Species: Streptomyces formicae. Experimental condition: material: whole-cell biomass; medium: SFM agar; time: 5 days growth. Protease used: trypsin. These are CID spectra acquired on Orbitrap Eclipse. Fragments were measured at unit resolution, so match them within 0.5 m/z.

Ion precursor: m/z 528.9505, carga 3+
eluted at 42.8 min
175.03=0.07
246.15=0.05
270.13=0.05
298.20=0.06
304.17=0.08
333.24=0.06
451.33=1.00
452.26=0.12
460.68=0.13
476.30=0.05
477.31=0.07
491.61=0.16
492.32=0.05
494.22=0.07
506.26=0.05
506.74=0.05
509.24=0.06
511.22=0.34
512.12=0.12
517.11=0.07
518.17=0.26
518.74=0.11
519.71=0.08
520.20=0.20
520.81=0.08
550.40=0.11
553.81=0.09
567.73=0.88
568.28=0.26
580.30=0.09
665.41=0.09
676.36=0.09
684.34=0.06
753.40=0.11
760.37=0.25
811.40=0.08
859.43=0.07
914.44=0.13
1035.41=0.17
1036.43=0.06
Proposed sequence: [TMTpro]-GEGQDEDVK[TMTpro]
Confidence: 99%
Matched intensity: 52% | Cleavages seen: 5 of 8 | Protein match: Putative BldB protein (KY5_5863c, A0A291QGP6)
Annotated peaks:
246.15	b2^2
333.24	y3^2
451.33	y1
452.26	y1 iso1
460.68	b6^2
509.24	b7-H2O^2
518.17	b7^2
550.40	y2
567.73	b8^2
665.41	y3
676.36	b4
1035.41	b7
1036.43	b7 iso1